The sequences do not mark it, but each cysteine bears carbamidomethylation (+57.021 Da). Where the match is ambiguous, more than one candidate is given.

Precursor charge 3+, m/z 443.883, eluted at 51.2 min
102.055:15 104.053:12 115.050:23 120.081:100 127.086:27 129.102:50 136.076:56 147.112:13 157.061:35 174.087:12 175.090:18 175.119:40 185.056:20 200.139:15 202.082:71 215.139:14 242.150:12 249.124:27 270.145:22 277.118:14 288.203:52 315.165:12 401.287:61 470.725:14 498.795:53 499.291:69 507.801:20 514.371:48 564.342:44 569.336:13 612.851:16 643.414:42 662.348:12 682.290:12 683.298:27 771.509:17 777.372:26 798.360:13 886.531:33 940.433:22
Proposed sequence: FEIYDTEREK (90%)
Bond coverage: 5 of 9 | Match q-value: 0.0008 | Neutral mass: 1328.627 Da | Peptide ends: one end was not made by the enzyme
Annotation:
Imm-E: 102.055
Imm-F: 120.081
y1-H2O: 129.102
Imm-Y: 136.076
y1: 147.112
a2: 249.124
b2: 277.118
y7++: 470.725
y5: 662.348
y6: 777.372
y7: 940.433

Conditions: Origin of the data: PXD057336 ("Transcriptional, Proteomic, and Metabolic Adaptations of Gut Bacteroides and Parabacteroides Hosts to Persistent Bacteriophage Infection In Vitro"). Proteolytic enzyme: trypsin. For these measurements the instrument was Orbitrap Exploris 480 and fragmentation was done by HCD.